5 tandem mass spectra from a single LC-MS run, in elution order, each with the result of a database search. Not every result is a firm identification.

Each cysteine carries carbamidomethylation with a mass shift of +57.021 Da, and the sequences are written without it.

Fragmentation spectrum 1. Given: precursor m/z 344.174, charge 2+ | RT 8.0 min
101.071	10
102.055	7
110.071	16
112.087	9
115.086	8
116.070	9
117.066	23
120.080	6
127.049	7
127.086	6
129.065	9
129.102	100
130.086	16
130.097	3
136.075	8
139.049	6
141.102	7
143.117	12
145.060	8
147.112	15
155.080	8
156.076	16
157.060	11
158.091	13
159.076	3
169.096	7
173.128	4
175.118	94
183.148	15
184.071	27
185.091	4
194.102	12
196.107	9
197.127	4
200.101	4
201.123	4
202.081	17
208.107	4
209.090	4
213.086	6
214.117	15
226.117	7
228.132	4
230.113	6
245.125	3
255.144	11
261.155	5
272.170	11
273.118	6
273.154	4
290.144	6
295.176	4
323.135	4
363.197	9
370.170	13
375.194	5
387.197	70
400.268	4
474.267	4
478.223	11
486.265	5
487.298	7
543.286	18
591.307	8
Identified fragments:
* 175.118 = y1
* 290.144 = y2
* 387.197 = y3
* 486.265 = y4
* 543.286 = y5
* 145.060 = b2
* 202.081 = b3
* 158.091 = y1-NH3
* 273.118 = y2-NH3
* 370.170 = y3-NH3
* 127.049 = b2-H2O
* 184.071 = b3-H2O
* 117.066 = a2
* 112.087 = R-NH3 immonium
Putative peptide: GSGVPDR
Confidence: 0.95
Order taken from the database: G1-S2

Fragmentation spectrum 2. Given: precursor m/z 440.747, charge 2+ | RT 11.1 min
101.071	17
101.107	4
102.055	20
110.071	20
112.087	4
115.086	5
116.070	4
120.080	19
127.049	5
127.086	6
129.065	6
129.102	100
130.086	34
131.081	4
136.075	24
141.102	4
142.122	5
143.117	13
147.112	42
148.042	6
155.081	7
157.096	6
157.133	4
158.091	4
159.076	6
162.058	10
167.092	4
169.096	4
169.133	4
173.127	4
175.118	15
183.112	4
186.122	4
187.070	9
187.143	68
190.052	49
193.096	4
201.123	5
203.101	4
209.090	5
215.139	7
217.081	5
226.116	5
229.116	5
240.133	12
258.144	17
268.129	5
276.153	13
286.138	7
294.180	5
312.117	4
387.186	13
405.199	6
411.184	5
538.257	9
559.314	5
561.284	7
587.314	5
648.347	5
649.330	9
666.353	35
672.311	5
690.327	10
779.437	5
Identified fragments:
* 147.112 = y1
* 276.153 = y2
* 129.102 = y1-H2O
* 130.086 = y1-NH3
* 258.144 = y2-H2O
* 587.314 = y5-H2O
* 101.107 = a1
* 102.055 = E immonium
* 120.080 = F immonium
Putative peptide: KFNKSEK
Confidence: 0.40

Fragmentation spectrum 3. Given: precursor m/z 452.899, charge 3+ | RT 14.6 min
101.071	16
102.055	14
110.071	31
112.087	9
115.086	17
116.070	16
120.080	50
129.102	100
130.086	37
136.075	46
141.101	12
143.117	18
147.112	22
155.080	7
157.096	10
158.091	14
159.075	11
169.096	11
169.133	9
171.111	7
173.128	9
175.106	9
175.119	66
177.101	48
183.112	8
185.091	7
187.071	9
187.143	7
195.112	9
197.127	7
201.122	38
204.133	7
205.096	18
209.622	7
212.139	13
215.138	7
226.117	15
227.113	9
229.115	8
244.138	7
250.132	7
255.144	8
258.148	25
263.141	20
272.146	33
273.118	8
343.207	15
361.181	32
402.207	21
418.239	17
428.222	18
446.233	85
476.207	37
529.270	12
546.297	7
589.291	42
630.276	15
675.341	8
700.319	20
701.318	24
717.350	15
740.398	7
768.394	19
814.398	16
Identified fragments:
* 175.119 = y1
* 446.233 = y4
* 272.146 = y5 2+
* 701.318 = b6
* 814.398 = b7
* 158.091 = y1-NH3
* 244.138 = y2-H2O
* 428.222 = y4-H2O
* 263.141 = y5-H2O 2+
* 101.071 = a1
* 112.087 = R-NH3 immonium
Putative peptide: QDATVWIPSPSR
Confidence: 0.85
Order taken from the database: Q1-W6, S9-S11

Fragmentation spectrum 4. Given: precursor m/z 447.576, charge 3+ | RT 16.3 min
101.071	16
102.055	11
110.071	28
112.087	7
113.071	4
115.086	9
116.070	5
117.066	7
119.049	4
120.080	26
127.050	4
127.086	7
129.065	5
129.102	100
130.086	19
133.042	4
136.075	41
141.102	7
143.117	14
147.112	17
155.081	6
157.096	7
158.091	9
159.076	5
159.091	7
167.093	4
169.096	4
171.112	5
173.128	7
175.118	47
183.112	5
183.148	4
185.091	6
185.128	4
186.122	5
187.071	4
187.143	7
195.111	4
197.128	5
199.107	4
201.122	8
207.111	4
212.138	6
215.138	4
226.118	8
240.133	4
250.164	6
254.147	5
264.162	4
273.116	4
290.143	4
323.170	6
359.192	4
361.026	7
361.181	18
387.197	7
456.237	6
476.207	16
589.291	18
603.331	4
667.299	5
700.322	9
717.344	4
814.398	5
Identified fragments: none made
Putative peptide: unknown

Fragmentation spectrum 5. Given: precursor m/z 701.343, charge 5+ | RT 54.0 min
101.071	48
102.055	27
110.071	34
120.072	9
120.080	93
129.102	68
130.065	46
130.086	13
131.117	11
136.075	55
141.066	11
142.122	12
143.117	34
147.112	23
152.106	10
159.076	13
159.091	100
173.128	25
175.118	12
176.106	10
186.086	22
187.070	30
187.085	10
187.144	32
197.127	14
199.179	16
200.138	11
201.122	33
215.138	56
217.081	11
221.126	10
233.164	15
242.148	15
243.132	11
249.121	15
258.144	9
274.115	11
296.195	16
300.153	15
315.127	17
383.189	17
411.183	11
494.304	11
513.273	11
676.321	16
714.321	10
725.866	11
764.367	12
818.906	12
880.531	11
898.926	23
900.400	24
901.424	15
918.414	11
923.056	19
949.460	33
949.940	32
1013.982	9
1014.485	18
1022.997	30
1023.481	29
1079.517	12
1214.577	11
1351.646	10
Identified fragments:
* 147.112 = y1
* 513.273 = y4
* 764.367 = y6
* 901.424 = y7
* 1214.577 = y10
* 1351.646 = y11
* 676.321 = y11 2+
* 725.866 = y12 2+
* 818.906 = y14 2+
* 898.926 = y15 2+
* 949.460 = y16 2+
* 1022.997 = y17 2+
* 1079.517 = y18 2+
* 215.138 = b2
* 918.414 = b8
* 129.102 = y1-H2O
* 130.086 = y1-NH3
* 258.144 = y2-NH3
* 1013.982 = y17-H2O 2+
* 1014.485 = y17-NH3 2+
* 197.127 = b2-H2O
* 296.195 = b3-H2O
* 714.321 = b7-H2O
* 900.400 = b8-H2O
* 187.144 = a2
* 159.076 = int(GE-CO)
* 173.128 = int(TV-CO)
* 186.086 = int(QG)
* 187.070 = int(GE)
* 201.122 = int(TV)
* 217.081 = int(DT)
* 221.126 = int(FT-CO)
* 242.148 = int(LQ)
* 243.132 = int(EI)
* 249.121 = int(FT)
* 274.115 = int(SW)
* 300.153 = int(GEI)
* 315.127 = int(QGE)
* 101.071 = Q immonium
* 102.055 = E immonium
* 110.071 = H immonium
* 120.080 = F immonium
* 159.091 = W immonium
Putative peptide: LTVDTDSWLQGEIFTCSVVHEALHNHHTQK
Confidence: 0.90
Order taken from the database: L1-T2, V3-W8, L9-E12, S17-V18, E21-L23, N25-H26, H27-Q29

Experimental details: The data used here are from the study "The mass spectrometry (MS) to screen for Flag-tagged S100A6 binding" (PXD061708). This one is from Homo sapiens. Sample details: strain: HEK-293T; material: cell lysate; treatment: anti-Flag pull-down of Flag-S100A6; genotype: overexpression of Flag-S100A6; extract: anti-Flag immunoprecipitate, SDS-PAGE gel band. The digestion used trypsin. Acquired on Q Exactive with HCD.